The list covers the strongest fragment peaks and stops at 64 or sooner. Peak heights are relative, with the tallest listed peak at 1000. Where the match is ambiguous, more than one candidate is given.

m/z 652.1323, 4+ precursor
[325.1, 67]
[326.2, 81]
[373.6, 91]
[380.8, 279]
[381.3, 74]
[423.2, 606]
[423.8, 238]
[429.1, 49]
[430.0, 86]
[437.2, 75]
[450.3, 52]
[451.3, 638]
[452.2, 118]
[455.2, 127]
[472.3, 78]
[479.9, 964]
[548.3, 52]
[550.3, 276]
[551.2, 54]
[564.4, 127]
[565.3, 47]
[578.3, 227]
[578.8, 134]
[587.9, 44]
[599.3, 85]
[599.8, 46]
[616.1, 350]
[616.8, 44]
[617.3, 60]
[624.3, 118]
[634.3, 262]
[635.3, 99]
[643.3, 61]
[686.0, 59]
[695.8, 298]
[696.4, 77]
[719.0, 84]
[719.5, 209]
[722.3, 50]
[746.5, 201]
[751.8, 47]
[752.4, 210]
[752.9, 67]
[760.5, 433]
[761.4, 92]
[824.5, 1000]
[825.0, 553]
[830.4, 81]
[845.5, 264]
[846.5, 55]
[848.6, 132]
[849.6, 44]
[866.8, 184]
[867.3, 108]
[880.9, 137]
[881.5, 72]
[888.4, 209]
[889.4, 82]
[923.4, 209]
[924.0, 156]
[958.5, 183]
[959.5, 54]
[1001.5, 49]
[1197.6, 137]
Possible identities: {"[TMTpro]-AGDVVVLPDDGYQVLPLVK[TMTpro]": "99%"}
Mods: a TMTpro tag on the N-terminus and a TMTpro tag on K19 | Cleavages seen: 9 of 18 | From protein: Cystathionine gamma-lyase (KY5_4018, A0A291QC05) | Taxon: Streptomyces formicae | Precursor neutral mass: 2604.500 Da | Stretches of unproven order: A1-D3, P8-D10, G11-V14, P16-L17
Annotated peaks: y12 2+ 824.5, b7 2+ 479.9, y1 451.3, b6 2+ 423.2, y4 760.5, y4 2+ 380.8, y2 550.3, b6 845.5, b10-H2O 2+ 634.3, b15 2+ 923.4, b5 746.5, b14 2+ 866.8, b7 958.5, y13 2+ 880.9, y1 13C 452.2, y4 13C 761.4, y5 2+ 437.2, b10 2+ 643.3, b6 13C 846.5, y2 13C 551.2, b7 13C 959.5, b3 548.3

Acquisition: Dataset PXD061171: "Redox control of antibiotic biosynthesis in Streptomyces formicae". This sample is of Streptomyces formicae origin. The protease here was trypsin. Fragmentation was carried out by CID, with Orbitrap Eclipse as the instrument. Fragments were measured at unit resolution, so match them within 0.5 m/z.